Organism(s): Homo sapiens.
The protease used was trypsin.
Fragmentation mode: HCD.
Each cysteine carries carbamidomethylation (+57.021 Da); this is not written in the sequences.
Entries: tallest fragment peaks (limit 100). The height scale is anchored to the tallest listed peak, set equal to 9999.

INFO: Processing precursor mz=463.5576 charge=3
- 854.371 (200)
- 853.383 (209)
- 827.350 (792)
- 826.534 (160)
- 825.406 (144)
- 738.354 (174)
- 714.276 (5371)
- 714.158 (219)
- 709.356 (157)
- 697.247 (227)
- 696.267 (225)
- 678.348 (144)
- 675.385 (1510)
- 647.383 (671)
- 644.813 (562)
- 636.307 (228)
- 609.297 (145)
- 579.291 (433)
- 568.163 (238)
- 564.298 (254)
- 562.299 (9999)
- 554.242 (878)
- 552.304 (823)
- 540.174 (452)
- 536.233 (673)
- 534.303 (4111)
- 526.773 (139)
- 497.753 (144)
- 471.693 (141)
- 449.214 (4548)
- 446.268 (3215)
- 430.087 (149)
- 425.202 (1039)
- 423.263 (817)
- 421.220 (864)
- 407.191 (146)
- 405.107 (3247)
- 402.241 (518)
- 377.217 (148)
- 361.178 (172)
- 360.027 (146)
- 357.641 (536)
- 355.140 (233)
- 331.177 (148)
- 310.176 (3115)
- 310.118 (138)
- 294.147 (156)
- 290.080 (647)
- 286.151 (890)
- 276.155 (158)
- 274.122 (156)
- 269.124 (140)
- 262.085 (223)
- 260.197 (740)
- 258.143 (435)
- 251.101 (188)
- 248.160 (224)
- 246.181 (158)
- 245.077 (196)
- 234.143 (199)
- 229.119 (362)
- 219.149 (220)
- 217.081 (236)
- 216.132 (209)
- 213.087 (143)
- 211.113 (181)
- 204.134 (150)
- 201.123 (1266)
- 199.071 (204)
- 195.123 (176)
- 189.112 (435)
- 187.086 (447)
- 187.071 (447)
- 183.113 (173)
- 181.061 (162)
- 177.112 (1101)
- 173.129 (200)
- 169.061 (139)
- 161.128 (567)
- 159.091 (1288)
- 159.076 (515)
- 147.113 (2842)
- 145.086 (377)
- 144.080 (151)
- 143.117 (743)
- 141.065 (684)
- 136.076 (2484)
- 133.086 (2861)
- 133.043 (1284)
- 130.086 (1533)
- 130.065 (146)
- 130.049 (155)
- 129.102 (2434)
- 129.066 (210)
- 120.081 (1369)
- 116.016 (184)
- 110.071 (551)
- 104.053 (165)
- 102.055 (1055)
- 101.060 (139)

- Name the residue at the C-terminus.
  Lysine [K].

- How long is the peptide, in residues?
  10 amino acid residues.

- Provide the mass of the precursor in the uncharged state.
  The neutral mass is 1387.651 Da, from (m/z − 1.00728) × 3.

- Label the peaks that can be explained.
  147.113 [y1 +K], 310.176 [y2 +Y], 425.202 [y3 +D], 554.242 [y4 +E], 714.276 [y5 +C], 357.641 [y5(2+)], 286.151 [b2 +RE], 449.214 [b3 +Y], 562.299 [b4 +L], 675.385 [b5 +I], 129.102 [y1-18], 130.086 [y1-17], 407.191 [y3-18], 536.233 [y4-18], 696.267 [y5-18], 697.247 [y5-17], 269.124 [b2-17], 421.220 [a3], 534.303 [a4], 647.383 [a5], 217.081 [int ED-28], 245.077 [int ED], 262.085 [int CE-28], 274.122 [int IC], 290.080 [int CE], 405.107 [int CED], 102.055 [imm. E], 133.043 [imm. C(cam)], 136.076 [imm. Y]

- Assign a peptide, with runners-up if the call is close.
  REYLICEDYK
Reliability: 0.99

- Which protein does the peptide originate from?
  Mitotic checkpoint serine/threonine-protein kinase BUB1 beta (BUB1B, O60566), residues 770 to 779.

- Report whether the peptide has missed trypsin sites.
  Count: 1. Location: after R1.